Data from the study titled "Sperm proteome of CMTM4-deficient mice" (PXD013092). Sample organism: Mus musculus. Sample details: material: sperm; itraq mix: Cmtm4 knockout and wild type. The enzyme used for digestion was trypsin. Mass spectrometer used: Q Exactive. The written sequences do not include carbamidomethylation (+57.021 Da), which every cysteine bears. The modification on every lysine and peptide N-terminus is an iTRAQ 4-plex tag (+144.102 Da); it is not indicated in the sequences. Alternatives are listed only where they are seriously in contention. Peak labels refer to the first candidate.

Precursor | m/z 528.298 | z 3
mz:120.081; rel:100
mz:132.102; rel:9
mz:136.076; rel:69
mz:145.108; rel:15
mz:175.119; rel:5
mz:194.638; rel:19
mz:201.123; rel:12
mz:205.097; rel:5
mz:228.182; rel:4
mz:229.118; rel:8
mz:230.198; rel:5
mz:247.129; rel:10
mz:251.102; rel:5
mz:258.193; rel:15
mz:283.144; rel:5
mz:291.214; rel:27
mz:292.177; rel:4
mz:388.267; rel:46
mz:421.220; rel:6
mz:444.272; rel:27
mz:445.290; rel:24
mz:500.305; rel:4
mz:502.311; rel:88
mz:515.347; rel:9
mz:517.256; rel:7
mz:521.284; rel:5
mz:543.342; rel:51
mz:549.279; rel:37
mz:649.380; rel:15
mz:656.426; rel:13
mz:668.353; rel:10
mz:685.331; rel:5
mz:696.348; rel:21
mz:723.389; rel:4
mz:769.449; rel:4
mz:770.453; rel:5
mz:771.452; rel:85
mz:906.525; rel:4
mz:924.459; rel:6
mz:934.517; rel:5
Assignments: 120.08 imm F, 136.08 imm Y, 145.11 intact tag, 194.64 y2^2+, 201.12 int(LD-CO), 205.10 int(FG), 229.12 int(LD), 230.20 a1, 258.19 b1, 291.21 y1, 388.27 y2, 444.27 b2, 445.29 y3, 502.31 y4, 515.35 a3, 543.34 b3, 649.38 y5, 656.43 b4, 771.45 b5, 906.53 a6, 934.52 b6
Likeliest peptide: IWVLDYFGGPK
Reliability: 0.99
Next best: none close
Mods: only the fixed ones | Bonds covered: 10 of 10 | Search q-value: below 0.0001 | Protein's organism: Mus musculus | Order taken from the database: none